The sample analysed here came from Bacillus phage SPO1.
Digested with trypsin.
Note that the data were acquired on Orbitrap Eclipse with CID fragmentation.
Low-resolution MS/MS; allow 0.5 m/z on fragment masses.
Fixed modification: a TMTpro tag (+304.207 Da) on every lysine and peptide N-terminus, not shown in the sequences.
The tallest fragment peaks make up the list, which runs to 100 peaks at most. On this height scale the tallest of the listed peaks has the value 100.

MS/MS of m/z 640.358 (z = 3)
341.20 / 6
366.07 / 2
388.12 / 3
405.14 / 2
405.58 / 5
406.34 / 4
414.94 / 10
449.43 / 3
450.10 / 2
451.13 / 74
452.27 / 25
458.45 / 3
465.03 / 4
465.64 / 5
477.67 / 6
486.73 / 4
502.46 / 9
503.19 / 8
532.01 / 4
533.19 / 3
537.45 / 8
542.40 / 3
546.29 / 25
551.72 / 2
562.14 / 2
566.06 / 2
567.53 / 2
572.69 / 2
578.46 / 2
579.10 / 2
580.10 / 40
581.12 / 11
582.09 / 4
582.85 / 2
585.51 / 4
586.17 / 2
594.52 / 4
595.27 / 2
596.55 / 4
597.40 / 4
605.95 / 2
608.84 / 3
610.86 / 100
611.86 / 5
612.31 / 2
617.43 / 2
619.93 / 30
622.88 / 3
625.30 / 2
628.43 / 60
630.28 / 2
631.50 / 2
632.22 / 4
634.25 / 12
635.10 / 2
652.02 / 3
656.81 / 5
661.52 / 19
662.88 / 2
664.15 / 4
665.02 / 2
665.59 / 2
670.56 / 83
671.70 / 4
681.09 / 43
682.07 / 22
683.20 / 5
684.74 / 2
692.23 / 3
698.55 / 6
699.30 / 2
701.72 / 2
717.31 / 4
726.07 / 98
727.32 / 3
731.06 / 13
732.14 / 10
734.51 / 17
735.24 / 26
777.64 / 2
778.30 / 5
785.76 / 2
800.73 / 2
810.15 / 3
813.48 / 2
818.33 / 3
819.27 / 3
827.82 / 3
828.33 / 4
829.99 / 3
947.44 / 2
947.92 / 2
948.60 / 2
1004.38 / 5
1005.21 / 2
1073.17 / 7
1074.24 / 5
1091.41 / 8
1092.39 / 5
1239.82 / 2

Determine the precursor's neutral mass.
(m/z − 1.00728) × 3 = 1918.052 Da.

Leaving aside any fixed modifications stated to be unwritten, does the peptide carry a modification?
No, none to report.

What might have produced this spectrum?
  LDVVSEGSFTEK (secure)

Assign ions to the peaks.
451.13 = y1 | 580.10 = y2 | 681.09 = y3 | 828.33 = y4 | 414.94 = y4^2 | 632.22 = b3 | 818.33 = b5 | 947.44 = b6 | 1004.38 = b7 | 502.46 = b7^2 | 1091.41 = b8 | 546.29 = b8^2 | 619.93 = b9^2 | 670.56 = b10^2 | 735.24 = b11^2 | 664.15 = y3-NH3 | 610.86 = b9-H2O^2 | 634.25 = precursor-H2O^3 | 452.27 = y1+i | 581.12 = y2+i | 682.07 = y3+i | 1005.21 = b7+i | 1092.39 = b8+i

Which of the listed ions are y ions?
y1, y2, y3 and y4.

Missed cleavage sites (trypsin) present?
Missed sites: 0.